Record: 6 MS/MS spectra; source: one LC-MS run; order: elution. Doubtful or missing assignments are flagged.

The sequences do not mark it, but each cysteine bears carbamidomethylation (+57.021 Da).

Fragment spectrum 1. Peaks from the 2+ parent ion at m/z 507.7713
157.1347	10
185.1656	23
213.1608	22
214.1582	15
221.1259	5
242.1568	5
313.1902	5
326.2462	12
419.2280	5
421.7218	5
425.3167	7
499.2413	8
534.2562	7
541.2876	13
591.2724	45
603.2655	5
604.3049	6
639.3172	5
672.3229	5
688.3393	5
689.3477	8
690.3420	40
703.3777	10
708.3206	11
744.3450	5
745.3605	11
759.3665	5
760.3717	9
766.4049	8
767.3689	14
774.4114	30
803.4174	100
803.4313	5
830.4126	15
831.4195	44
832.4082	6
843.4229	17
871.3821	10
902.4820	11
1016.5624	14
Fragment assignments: none
Ranked matches: not identified

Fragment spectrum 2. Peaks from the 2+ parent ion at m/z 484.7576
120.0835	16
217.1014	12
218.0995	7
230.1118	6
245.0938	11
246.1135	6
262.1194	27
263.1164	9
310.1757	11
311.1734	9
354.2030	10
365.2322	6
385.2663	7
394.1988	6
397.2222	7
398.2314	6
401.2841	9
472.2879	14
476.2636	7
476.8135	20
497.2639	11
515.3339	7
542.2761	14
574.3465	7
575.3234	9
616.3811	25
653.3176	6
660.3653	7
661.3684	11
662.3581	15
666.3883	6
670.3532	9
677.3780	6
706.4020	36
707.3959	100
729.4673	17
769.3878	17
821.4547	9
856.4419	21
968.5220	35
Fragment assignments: none
Ranked matches: unknown

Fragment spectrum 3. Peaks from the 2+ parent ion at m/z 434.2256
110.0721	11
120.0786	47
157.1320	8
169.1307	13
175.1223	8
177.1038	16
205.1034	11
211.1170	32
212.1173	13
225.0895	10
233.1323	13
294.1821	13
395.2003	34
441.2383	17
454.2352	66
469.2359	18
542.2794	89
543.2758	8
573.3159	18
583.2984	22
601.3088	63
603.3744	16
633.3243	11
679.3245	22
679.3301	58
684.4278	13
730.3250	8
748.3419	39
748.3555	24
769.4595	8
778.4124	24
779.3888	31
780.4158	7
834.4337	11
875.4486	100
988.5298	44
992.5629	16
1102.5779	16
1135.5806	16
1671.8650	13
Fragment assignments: none
Ranked matches: unknown
Several fragments fit a peptide of similar m/z: ARPEFM(ox)LPVHFYGR (4+), giving b5 601.3088, y5 679.3301, b6 748.3419, y7 875.4486, y8 988.5298

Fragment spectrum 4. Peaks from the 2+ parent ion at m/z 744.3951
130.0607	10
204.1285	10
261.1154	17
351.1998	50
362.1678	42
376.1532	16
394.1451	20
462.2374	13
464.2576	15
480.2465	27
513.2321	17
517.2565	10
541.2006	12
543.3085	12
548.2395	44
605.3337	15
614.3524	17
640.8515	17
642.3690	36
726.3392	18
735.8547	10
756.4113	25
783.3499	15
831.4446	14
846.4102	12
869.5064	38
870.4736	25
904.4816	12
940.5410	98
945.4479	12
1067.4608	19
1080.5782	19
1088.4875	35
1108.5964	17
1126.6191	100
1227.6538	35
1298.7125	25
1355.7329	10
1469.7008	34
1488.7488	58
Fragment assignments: none
Ranked matches: unassigned

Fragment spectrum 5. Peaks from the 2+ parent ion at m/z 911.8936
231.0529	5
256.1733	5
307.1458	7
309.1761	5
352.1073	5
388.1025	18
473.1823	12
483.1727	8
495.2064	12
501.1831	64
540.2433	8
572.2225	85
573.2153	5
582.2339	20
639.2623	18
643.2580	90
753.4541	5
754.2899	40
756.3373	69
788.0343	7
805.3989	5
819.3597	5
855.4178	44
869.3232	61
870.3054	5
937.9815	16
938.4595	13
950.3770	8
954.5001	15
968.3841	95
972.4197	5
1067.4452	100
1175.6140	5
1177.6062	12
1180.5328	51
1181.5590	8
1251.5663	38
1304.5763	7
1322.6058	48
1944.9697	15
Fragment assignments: none
Ranked matches: unassigned

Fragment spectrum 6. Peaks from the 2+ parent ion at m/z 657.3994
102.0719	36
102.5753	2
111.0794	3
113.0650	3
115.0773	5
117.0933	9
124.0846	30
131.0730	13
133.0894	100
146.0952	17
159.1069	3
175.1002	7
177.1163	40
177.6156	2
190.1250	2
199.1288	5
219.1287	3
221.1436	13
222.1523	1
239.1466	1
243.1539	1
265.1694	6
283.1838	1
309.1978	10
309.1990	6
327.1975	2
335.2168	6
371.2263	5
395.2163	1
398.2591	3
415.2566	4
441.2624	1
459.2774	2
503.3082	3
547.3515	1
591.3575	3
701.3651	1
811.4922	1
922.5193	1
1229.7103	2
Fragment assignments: none
Ranked matches: not identified

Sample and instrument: Proteins were cut into peptides with trypsin.